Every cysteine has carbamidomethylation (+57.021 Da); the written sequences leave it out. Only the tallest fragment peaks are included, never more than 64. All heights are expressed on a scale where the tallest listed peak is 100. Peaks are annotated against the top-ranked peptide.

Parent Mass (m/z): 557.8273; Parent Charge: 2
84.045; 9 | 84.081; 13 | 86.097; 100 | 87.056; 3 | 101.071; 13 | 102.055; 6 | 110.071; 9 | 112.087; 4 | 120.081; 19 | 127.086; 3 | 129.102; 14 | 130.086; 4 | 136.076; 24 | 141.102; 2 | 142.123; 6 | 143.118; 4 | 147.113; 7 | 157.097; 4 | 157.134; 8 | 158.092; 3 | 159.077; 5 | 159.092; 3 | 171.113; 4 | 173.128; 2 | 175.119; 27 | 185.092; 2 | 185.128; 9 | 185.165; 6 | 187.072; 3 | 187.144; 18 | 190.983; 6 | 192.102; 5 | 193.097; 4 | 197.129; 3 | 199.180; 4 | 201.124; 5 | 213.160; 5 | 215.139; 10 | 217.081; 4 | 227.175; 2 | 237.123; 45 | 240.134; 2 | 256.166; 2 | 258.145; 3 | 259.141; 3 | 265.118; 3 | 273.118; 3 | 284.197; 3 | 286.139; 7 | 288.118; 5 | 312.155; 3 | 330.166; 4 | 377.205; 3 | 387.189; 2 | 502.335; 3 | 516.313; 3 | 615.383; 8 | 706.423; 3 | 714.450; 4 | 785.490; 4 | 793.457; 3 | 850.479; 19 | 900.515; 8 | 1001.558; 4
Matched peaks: imm. L/I 86.097, imm. R-NH3 112.087, y1-NH3 158.092, y1 175.119, a2 187.144, b2-H2O 197.129, b2 215.139, y2-NH3 273.118, int(DAV) 286.139, int(TDA) 288.118, b3-H2O 312.155, b3 330.166, int(TDAV) 387.189, y4 516.313, y5 615.383, y6 714.450, y7 785.490, y8 900.515, y9 1001.558
Proposed peptide: ITDAVVLIDR (confidence 99%)
Modified residues: none | Elemental formula: C49H87N13O16 | Theoretical neutral mass: 1113.6394 Da | Precursor error: +0.6 ppm | Explained intensity: 42% | Order not fixed by the main ion series: L7-D9
Looks chimeric with: TYGSGFLITR (2+, m/z 557.80): b2 265.118, y4 502.335, y6 706.423, y7 793.457, y8 850.479

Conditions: Proteins were cut into peptides with trypsin. Peptide fragmentation: HCD.